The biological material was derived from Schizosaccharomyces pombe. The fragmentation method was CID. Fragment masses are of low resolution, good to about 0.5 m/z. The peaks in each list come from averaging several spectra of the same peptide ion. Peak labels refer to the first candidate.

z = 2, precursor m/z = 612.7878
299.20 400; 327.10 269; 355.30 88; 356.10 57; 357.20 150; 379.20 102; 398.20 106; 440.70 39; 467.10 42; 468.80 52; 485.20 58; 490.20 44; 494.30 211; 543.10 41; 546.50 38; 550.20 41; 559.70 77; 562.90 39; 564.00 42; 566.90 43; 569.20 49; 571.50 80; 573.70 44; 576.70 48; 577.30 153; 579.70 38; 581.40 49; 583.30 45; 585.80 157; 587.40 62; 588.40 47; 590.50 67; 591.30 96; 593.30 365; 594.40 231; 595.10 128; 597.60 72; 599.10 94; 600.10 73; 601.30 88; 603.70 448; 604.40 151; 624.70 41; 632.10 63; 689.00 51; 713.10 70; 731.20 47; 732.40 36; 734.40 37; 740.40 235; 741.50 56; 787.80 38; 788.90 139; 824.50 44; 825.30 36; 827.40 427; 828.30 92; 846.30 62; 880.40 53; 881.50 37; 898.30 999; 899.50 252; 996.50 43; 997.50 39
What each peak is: 379.20 = y3 +GFR, 494.30 = y4 +D, 593.30 = y5 +V, 740.40 = y6 +F, 827.40 = y7 +S, 898.30 = y8 +A, 327.10 = b2 +YY, 398.20 = b3 +A, 485.20 = b4 +S, 846.30 = b7 +FVD, 880.40 = y8-H2O, 467.10 = b4-H2O, 299.20 = a2, 603.70 = precursor-H2O++, 741.50 = y6 isotope, 828.30 = y7 isotope
Hits:
1) YYASFVDGFR (confident, 99%)
Formula: C59H77N13O16; Intensity explained: 53%; Backbone bonds with an ion: 6 of 9